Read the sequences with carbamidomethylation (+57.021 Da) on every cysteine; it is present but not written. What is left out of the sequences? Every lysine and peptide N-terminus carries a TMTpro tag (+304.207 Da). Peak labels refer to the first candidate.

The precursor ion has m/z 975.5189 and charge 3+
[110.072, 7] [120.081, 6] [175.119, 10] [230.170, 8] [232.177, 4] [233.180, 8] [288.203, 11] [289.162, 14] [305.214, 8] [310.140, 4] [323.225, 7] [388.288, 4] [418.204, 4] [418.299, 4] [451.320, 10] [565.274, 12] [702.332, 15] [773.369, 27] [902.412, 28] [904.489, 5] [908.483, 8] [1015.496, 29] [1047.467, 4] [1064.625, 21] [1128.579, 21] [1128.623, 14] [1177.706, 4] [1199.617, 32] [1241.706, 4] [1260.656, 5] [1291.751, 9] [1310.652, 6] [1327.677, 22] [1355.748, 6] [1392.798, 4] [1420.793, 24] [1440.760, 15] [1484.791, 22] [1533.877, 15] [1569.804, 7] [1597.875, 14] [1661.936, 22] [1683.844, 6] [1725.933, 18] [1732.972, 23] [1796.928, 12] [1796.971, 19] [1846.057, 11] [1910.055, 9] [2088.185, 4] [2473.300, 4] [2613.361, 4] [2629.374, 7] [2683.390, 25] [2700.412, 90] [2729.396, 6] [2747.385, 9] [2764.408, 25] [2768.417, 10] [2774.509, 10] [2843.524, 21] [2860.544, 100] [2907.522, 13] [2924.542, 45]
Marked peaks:
* 175.119 = y1
* 289.162 = y2
* 418.204 = y3
* 565.274 = y4
* 702.332 = y5
* 773.369 = y6
* 902.412 = y7
* 1015.496 = y8
* 1128.579 = y9
* 1199.617 = y10
* 1327.677 = y11
* 1440.760 = y12
* 1569.804 = y13
* 1683.844 = y14
* 1796.928 = y15
* 2473.300 = y18
* 1128.623 = b4
* 1241.706 = b5
* 1355.748 = b6
* 1484.791 = b7
* 1597.875 = b8
* 1725.933 = b9
* 1796.971 = b10
* 1910.055 = b11
* 1310.652 = y11-NH3
* 1064.625 = b4-CH4SO
* 1177.706 = b5-CH4SO
* 1291.751 = b6-CH4SO
* 1420.793 = b7-CH4SO
* 1533.877 = b8-CH4SO
* 1661.936 = b9-CH4SO
* 1732.972 = b10-CH4SO
* 1846.057 = b11-CH4SO
* 2088.185 = b13-CH4SO
* 2924.542 = precursor
* 110.072 = H immonium
* 120.081 = F immonium
* 305.214 = tag ion
Sequence: M(+15.99)EKDLNELQALIEAHFENR - almost certain, 99%
Elemental formula: C115[13C]14H208N30[15N]4O40S; Monoisotopic mass: 2923.5359 Da; Precursor mass error: -0.3 ppm; Share of listed intensity explained: 58%; Bond coverage: 16 of 18; Taxon: Python bivittatus; Observed mass: 2923.535 Da

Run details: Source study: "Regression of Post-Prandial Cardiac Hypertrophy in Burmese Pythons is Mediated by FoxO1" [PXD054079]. Origin (species): Python bivittatus. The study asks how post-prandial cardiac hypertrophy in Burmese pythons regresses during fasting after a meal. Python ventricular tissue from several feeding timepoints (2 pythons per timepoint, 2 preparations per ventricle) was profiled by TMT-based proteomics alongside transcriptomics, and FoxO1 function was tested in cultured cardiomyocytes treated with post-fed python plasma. Conditions of this sample: material: heart ventricle tissue; mixed: pooled feeding timepoints (TMT multiplex). The digestion used trypsin. Instrument = Q Exactive HF-X. The software merged each recognised isotope cluster into one peak at charge 1.